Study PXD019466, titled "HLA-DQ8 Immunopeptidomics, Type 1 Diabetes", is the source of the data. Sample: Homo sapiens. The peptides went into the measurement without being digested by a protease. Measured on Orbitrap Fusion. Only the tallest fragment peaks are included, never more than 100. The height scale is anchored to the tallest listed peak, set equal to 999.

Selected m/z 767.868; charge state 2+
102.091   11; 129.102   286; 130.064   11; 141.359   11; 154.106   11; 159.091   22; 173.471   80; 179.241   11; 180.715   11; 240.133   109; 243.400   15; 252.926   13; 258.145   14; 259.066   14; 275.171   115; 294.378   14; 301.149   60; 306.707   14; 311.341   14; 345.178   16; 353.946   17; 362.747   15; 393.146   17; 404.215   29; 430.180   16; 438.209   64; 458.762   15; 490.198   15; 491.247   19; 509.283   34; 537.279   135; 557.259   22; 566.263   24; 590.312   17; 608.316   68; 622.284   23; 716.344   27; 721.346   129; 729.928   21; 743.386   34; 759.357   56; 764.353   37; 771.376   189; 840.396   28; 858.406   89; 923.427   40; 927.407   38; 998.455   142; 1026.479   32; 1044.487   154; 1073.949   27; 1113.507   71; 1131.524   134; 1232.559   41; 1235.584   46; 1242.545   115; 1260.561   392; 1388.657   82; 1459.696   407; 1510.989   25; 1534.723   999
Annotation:
275.171  y3+
404.215  y4+
491.247  y5+
764.353  y7+
927.407  y8+
998.455  y9+
301.149  b3+
438.209  b4+
537.279  b5+
608.316  b6+
771.376  b7+
858.406  b8+
1044.487  b9+
1131.524  b10+
566.263  b10++
1260.561  b11+
1388.657  b12+
1459.696  b13+
258.145  y3-NH3+
840.396  b8-H2O+
1026.479  b9-H2O+
1113.507  b10-H2O+
557.259  b10-H2O++
1242.545  b11-H2O+
721.346  b13-H2O++
509.283  a5+
743.386  a7+
1232.559  a11+
759.357  parent-NH3++
1534.723  parent+
345.178  internal-SEK
159.091  Imm-W
Match: KGDHVAYSWSEKAG (prob. 99%)
PTMs: none; Chemical formula: C68H99N19O22; Backbone bonds with an ion: 11 of 13; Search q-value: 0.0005; Protein: Signaling lymphocytic activation molecule (SLAMF1, Q13291); Protein positions: 168-181; Observed mass: 1533.721 Da